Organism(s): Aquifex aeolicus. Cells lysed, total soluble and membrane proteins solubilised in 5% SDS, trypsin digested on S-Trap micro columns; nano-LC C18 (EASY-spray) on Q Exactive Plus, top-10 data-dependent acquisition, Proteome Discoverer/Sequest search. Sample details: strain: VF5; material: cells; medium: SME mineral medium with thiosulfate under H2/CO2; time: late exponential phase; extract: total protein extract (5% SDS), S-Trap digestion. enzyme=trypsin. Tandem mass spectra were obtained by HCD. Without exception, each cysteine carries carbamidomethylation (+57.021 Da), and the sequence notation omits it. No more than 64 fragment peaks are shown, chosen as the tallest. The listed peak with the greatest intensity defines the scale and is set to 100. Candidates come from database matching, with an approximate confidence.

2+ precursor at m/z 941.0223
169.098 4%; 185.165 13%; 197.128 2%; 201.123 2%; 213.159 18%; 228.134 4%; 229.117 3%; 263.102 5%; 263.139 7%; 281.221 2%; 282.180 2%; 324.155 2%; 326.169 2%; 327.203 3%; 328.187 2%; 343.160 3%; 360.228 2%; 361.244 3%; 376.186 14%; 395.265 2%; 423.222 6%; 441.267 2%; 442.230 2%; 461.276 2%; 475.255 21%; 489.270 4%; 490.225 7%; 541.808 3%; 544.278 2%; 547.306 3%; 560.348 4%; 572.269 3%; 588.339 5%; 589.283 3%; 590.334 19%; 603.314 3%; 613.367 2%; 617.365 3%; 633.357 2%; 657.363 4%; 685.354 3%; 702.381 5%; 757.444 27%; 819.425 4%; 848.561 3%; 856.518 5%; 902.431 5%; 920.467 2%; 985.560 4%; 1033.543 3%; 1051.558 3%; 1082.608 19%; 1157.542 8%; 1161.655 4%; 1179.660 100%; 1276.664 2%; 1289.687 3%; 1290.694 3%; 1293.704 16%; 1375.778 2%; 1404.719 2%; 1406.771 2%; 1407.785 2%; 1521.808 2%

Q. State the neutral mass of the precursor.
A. 1880.030 Da = 2 × (m/z − 1.00728).

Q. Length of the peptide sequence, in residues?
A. Length: 17 residues.

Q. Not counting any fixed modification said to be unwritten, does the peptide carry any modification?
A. None to report.

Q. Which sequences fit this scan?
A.
1) VIFDLNPPEVPLGETLK, 99%

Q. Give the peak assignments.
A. 185.165 = a2 | 197.128 = int VP | 201.123 = int DL-28 | 213.159 = b2 | 228.134 = int LN | 229.117 = int DL | 263.102 = int FD | 324.155 = int PPE | 326.169 = int PEV | 343.160 = int DLN | 360.228 = b3 | 361.244 = y3 | 376.186 = int IFD | 423.222 = int PPEV | 475.255 = b4 | 489.270 = int IFDL | 541.808 = y10^2 | 547.306 = y5 | 560.348 = a5 | 588.339 = b5 | 590.334 = y11^2 | 633.357 = int PPEVPL | 685.354 = b6-17 | 702.381 = b6 | 757.444 = y7 | 856.518 = y8 | 985.560 = y9 | 1082.608 = y10 | 1161.655 = y11-18 | 1179.660 = y11 | 1293.704 = y12 | 1521.808 = y14

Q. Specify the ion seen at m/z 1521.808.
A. At m/z 1521.808 the ion is y14, which denotes the last 14 residues (DLNPPEVPLGETLK), charge 1+.

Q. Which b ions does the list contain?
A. b2, b3, b4, b5 and b6.